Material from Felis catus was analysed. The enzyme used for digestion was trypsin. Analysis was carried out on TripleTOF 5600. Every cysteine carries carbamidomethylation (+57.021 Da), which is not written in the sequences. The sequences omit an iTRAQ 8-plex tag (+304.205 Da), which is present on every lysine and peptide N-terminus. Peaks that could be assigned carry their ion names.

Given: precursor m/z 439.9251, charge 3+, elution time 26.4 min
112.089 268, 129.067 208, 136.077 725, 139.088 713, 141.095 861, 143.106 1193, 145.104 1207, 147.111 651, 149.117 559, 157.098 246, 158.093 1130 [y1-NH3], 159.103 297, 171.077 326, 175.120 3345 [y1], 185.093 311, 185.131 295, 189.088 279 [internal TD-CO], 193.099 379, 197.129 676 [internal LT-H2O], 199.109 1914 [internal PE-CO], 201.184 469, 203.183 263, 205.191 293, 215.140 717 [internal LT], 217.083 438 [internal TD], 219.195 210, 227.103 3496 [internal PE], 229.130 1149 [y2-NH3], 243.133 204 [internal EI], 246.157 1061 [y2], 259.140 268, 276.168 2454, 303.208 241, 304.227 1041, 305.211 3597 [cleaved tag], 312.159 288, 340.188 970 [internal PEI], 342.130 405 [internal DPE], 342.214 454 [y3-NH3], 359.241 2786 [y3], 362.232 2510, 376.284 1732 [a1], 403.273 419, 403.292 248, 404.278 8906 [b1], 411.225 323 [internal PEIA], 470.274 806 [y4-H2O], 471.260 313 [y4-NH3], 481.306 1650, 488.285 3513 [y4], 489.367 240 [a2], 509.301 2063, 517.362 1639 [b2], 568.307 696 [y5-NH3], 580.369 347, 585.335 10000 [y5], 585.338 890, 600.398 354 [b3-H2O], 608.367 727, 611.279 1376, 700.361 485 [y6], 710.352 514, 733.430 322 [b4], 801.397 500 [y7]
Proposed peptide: VLTDPEIAR
Est. probability: 0.99
Other possibilities: none close
Elemental formula: C51[13C]7H100N15[15N]O18; Explained intensity: 68%; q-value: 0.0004; Stretches of unproven order: none